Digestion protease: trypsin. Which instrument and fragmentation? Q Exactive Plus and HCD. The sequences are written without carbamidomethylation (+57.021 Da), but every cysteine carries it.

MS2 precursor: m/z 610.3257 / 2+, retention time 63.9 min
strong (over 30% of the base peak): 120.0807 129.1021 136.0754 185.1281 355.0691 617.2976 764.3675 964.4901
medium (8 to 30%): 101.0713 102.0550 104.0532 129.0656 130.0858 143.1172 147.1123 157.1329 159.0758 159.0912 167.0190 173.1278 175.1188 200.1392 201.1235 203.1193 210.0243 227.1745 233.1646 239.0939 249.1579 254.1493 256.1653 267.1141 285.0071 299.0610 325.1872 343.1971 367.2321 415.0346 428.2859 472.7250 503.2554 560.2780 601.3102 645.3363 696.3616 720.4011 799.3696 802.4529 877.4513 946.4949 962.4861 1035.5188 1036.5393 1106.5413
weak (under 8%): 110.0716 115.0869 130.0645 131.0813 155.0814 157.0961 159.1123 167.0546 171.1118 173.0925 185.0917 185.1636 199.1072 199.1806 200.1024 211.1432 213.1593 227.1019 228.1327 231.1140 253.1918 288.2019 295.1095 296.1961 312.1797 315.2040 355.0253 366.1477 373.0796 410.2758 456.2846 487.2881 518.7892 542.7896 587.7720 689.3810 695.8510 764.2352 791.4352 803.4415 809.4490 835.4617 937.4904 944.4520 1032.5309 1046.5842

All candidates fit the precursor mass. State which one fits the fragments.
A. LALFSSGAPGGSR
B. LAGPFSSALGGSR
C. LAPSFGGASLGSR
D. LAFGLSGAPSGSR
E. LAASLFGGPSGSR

Option E: LAASLFGGPSGSR. Per candidate, the matched b and y ions number 5 for A, 4 for B, 4 for C, 5 for D and 12 for E.

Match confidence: very strong, 99%
Peak assignments:
764.3675	y8
617.2976	y7
185.1281	b2
964.4901	y10
120.0807	immonium F
157.1329	a2
1035.5188	y11
877.4513	y9
175.1188	y1
325.1872	b4-H2O
560.2780	y6
503.2554	y5
343.1971	b4
256.1653	b3
428.2859	a5
456.2846	b5
315.2040	a4